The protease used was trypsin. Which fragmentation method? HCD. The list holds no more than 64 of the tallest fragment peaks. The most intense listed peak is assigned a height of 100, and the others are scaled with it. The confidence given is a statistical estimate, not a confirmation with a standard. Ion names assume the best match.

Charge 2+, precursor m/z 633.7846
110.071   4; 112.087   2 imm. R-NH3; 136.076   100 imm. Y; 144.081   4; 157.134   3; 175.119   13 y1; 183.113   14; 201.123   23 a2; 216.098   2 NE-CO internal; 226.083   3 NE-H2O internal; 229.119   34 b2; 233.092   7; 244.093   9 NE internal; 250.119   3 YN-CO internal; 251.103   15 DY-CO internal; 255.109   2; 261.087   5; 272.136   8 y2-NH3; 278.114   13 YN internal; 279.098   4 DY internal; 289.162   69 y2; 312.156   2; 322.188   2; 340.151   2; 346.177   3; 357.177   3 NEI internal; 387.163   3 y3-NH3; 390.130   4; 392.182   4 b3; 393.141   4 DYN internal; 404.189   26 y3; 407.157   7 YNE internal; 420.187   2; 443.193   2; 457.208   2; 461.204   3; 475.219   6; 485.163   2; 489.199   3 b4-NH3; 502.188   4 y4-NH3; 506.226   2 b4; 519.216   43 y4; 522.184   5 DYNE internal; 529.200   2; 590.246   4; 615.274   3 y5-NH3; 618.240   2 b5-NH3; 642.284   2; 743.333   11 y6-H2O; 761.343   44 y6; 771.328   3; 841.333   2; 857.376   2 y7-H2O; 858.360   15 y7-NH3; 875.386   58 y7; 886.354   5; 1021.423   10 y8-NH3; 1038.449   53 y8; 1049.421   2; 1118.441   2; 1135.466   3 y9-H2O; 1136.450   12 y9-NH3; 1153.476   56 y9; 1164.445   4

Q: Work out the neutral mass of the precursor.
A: (m/z − 1.00728) × 2 = 1265.555 Da.

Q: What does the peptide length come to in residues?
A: Number of residues: 10.

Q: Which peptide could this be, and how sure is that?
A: IDYNEIDDNR
P(correct): 0.99